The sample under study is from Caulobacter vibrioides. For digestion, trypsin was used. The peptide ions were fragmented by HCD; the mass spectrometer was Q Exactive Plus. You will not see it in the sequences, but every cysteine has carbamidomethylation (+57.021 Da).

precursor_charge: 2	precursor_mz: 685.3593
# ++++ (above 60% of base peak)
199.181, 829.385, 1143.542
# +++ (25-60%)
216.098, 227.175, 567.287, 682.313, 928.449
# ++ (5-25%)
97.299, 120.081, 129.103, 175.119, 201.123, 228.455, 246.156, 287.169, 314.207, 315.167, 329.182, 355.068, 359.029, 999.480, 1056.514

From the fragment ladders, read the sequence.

Precursor m/z 685.3593 at 2+ works out to 1368.704 Da neutral mass.

y ions: C-terminus first, starting mass water plus a proton (19.018):
y1 175.119: +156.101 = R
y2 246.156: +71.037 = A
y ion 567.287: +321.131 = residues not identified by this step
y ion 682.313: +115.026 = D
y ion 829.385: +147.072 = F
y ion 928.449: +99.064 = V
y ion 999.480: +71.031 = A
y ion 1056.514: +57.034 = G
y ion 1143.542: +87.028 = S
Final y -> MH+: 226.17 = maybe L/I + L/I

The b ions, taken from the N-terminus, build up from a proton (1.007):
b2 227.175: +226.168 = maybe L/I + L/I
b3 314.207: +87.032 = S

Combined: [gap 226.168]SGAVFD[gap 321.131]AR. These steps give only the mass of each gap.

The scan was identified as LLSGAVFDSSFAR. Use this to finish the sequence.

226.168 = LL (calculated 226.168)
321.131 = SSF (calculated 321.132)
The whole peptide comes to 1368.704 Da, against 1368.704 measured.

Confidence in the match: high
Peak identities: 120.081 is imm F, 175.119 is y_1, 199.181 is a_2, 201.123 is int LS, 216.098 is int SGA, 227.175 is b_2, 246.156 is y_2, 314.207 is b_3, 315.167 is int SGAV, 329.182 is int LSGA, 567.287 is y_5, 682.313 is y_6, 829.385 is y_7, 928.449 is y_8, 999.480 is y_9, 1056.514 is y_10, 1143.542 is y_11